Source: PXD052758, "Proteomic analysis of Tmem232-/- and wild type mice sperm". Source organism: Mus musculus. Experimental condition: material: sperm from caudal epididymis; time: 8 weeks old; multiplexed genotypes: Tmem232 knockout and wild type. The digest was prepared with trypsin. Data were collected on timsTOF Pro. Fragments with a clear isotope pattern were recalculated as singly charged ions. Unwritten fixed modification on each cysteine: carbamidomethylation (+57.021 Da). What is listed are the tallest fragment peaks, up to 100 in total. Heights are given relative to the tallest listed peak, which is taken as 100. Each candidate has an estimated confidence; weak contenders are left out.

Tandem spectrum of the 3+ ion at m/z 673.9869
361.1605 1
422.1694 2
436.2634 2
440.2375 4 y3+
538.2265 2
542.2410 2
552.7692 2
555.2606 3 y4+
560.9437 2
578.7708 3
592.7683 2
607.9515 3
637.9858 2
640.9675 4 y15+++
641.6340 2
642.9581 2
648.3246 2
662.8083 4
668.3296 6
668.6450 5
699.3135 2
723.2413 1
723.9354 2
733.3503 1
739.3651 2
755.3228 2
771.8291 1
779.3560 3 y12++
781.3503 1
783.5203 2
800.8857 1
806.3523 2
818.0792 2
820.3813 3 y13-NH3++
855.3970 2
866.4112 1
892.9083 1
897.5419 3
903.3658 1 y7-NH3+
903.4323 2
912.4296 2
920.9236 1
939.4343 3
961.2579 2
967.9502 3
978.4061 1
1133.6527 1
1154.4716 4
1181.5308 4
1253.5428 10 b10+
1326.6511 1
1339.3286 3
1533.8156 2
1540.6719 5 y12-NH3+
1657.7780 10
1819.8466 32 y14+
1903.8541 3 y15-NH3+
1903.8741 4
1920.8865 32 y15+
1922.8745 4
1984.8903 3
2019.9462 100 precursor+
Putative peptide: VTYVDFLVYDVLDQHR and a calcium ion in place of two protons (+37.947 Da), position not fixed by the fragments (40%); none of these (60%)